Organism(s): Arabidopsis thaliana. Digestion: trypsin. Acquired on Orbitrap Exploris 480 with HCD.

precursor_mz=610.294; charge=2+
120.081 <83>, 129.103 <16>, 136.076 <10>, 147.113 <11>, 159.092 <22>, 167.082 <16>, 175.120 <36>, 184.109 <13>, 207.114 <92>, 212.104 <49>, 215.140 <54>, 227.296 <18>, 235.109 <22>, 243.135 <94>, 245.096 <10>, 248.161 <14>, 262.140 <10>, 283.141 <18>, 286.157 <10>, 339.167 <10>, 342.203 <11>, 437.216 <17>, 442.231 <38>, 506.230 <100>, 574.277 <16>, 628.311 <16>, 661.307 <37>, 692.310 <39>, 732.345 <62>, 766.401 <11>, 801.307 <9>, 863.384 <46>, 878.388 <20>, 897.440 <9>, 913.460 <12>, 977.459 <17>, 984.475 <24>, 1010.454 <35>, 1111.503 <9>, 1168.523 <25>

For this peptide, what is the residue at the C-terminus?
K, lysine.

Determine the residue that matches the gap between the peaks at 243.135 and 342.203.
The gap equals 99.068 and corresponds to valine (V), which has a residue mass of 99.068.

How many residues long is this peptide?
Residue count: 9.

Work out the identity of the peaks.
y1 +K = 147.113 | y2 +D = 262.140 | y4 +PM[Oxidation] = 506.230 | y5 +W = 692.310 | y6 +W = 878.388 | y7 +V = 977.459 | b2 +IE = 243.135 | b3 +V = 342.203 | y1-H2O = 129.103 | y4-CH4SO = 442.231 | y5-CH4SO = 628.311 | y7-CH4SO = 913.460 | a2 = 215.140 | W immonium = 159.092

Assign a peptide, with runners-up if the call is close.
IEVWWPM[Oxidation]DK
Confidence: almost certain, 99%
Runners-up: none found

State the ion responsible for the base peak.
The ion at m/z 506.230 is y4, corresponding to the last 4 residues (PMDK), charge 1+.

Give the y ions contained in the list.
y1, y2, y4, y5, y6 and y7.

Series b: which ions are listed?
b2 and b3.

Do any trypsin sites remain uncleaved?
No.